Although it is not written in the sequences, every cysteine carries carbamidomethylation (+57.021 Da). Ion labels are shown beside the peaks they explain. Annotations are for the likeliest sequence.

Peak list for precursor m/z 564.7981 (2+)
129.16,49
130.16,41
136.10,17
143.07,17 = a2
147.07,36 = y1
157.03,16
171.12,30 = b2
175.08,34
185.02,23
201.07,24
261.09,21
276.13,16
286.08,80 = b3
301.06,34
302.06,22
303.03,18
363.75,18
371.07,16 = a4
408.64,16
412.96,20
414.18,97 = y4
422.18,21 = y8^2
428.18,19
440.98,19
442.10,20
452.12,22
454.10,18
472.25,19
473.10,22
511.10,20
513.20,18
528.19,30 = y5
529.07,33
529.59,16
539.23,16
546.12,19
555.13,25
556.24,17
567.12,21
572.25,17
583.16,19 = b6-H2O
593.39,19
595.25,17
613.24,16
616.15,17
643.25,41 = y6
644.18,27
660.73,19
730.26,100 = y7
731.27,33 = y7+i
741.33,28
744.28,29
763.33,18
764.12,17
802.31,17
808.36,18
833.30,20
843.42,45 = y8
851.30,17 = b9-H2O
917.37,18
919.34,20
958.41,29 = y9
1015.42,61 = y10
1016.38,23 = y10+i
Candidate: LGDLSDNPGIK (99%)
Modified residues: none
Calculated monoisotopic mass: 1127.5823 Da
Precursor mass error: -0.5 ppm
Share of listed intensity explained: 41%
Backbone bonds with an ion: 8 of 10
Protein: ABC transporter permease (Tery_4688, Q10VS2)
Protein positions: 187-197
Measured neutral mass: 1127.582 Da
Residues whose order the peaks leave open: P8-I10

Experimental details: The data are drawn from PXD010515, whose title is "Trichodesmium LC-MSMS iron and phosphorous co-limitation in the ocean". Species of origin: Trichodesmium erythraeum IMS101. Recorded for this sample: strain: IMS101. enzyme=trypsin. The experiment used Orbitrap Fusion as its mass spectrometer. Low-resolution MS/MS; allow 0.5 m/z on fragment masses.